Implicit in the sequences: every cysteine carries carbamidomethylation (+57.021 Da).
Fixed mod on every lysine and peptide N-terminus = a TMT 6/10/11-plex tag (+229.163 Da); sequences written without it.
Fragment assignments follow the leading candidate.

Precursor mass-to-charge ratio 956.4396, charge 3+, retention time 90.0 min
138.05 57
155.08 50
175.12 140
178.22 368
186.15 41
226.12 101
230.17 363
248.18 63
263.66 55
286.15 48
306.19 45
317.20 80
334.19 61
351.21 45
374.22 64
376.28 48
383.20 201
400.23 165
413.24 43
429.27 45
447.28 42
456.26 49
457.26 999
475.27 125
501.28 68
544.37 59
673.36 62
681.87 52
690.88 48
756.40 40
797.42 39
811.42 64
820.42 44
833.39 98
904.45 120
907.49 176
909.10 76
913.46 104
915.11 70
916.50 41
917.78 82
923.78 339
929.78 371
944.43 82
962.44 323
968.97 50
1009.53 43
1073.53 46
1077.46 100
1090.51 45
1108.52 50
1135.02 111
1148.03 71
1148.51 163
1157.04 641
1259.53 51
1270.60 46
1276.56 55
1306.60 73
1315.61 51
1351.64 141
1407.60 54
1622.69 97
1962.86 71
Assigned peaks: 175.12 y1 +R, 400.23 y3 +PQ, 501.28 y4 +T, 673.36 y6 +TA, 833.39 y7 +C, 962.44 y8 +E, 1077.46 y9 +D, 1148.51 y10 +A, 1276.56 y11 +Q, 1407.60 y12 +M, 1622.69 y14 +TN, 317.20 b1 +S, 374.22 b2 +G, 475.27 b3 +T, 413.24 b6++ +PPR, 286.15 y2-NH3, 383.20 y3-NH3, 944.43 y8-H2O, 1259.53 y11-NH3, 1148.03 y21-H3PO4++, 457.26 b3-H2O, 681.87 b12-H3PO4++, 811.42 b14-H3PO4++, 904.45 b16-H3PO4++, 968.97 b17-H3PO4++, 1135.02 b20-H3PO4++, 447.28 a3, 923.78 prec-H3PO4+++, 155.08 int(PG), 226.12 int(PQ), 351.21 int(PPR), 230.17 whole tag
Top hit: SGTPPRPGS(+79.97)VTNMQADECTATPQR
ID confidence: 55%
Close rivals: SGT(+79.97)PPRPGSVTNMQADECTATPQR (40%)
Protein match: Serine/arginine repetitive matrix protein 2 (Srrm2, Q8BTI8)
Species: Mus musculus
Precursor neutral mass: 2866.297 Da

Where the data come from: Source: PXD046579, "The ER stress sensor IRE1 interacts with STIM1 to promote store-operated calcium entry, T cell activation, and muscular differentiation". Derived from Mus musculus. Sample conditions: strain: mouse embryonic fibroblasts; material: cells; medium: 25 mM glucose medium; extract: Fe-NTA phosphopeptide enrichment; mixed genotypes: IRE1 knockout and IRE1 knockout with IRE1-HA re-expression. Protease: trypsin. Fragmentation by HCD; spectra measured on Orbitrap Fusion Lumos.